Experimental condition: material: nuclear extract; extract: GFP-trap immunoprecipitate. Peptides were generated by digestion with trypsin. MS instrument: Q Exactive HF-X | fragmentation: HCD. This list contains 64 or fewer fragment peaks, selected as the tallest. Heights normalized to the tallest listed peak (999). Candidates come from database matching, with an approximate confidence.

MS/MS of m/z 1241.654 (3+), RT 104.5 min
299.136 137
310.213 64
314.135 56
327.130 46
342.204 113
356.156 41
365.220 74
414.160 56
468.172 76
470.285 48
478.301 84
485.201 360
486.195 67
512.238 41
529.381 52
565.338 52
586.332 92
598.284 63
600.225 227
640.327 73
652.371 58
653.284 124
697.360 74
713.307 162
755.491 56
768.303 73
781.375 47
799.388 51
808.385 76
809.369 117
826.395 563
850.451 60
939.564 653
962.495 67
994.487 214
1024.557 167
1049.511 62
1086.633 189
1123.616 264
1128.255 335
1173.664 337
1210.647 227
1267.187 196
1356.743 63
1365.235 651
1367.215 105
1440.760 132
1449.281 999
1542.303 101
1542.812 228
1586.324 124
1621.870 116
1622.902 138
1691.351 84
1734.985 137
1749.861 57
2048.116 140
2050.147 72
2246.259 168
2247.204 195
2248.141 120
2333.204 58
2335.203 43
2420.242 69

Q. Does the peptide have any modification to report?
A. No, there is none to report.

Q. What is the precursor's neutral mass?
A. The expression (m/z − 1.00728) × 3 evaluates to 3721.940 Da.

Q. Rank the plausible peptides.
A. ILDPNSGEPAPVLSSPTPTDLSTFLSFPSPEKLLR
ID confidence: 99%

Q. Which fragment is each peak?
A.
y27++: 1449.281
y8: 939.564
y25++: 1365.235
b8: 826.395
internal PNSGE: 485.201
y10: 1173.664
y20++: 1123.616
y29++ isotope: 1542.812
y22++: 1210.647
b10: 994.487
y23++: 1267.187
y9: 1086.633
y18++: 1024.557
y18: 2048.116
internal PNS: 299.136
y15: 1734.985
y27-NH3++: 1440.760
b8-NH3: 809.369
y14: 1621.870
b3: 342.204
y29++: 1542.303
internal PAPVL: 478.301
y32++: 1691.351
b8-H2O: 808.385
b7: 697.360
internal PAPV: 365.220
b6: 640.327
y22: 2420.242
internal PVL: 310.213
y25-NH3++: 1356.743
internal PSPEKL: 652.371
y21: 2333.204
internal PTD: 314.135
y6: 755.491
internal DPNS: 414.160
y4: 529.381
internal PAPVLS: 565.338
y8++: 470.285
internal DPN: 327.130
internal PNSG: 356.156
internal PTPTD: 512.238

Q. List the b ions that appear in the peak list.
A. b3, b6, b7, b8 and b10.

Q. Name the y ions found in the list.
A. y4, y6, y8, y9, y10, y14, y15, y18, y20, y21, y22, y23, y25, y27, y29 and y32.